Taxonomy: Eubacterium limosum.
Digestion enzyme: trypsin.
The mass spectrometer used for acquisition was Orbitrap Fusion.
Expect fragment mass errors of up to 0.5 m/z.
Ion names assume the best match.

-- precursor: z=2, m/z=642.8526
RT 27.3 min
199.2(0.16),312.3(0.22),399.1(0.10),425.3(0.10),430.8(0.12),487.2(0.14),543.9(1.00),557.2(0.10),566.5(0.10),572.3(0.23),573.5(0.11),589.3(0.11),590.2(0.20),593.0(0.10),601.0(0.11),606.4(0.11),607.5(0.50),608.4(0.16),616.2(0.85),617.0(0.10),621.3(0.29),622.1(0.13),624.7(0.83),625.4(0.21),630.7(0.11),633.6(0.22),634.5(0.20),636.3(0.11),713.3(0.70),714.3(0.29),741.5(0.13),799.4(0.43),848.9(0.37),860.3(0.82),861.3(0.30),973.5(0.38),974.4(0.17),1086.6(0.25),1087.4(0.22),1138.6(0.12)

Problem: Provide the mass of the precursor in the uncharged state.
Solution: From (m/z − 1.00728) × 2 we get 1283.691 Da.

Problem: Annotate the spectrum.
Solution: 399.1 = y3+ +HDK, 713.3 = y6+ +GEQ, 860.3 = y7+ +F, 430.8 = y7++, 973.5 = y8+ +L, 487.2 = y8++, 1086.6 = y9+ +L, 543.9 = y9++, 199.2 = b2+ +VV, 312.3 = b3+ +L, 425.3 = b4+ +L, 572.3 = b5+ +F, 1138.6 = b10+, 573.5 = b5+ isotope, 714.3 = y6+ isotope, 861.3 = y7+ isotope, 974.4 = y8+ isotope

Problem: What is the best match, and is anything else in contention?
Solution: VVLLFGEQHDK, probability 0.99

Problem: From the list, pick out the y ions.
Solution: y3, y6, y7, y8 and y9.

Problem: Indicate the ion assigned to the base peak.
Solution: The m/z 543.9 peak is y9++, meaning the last 9 residues (LLFGEQHDK), charge 2+.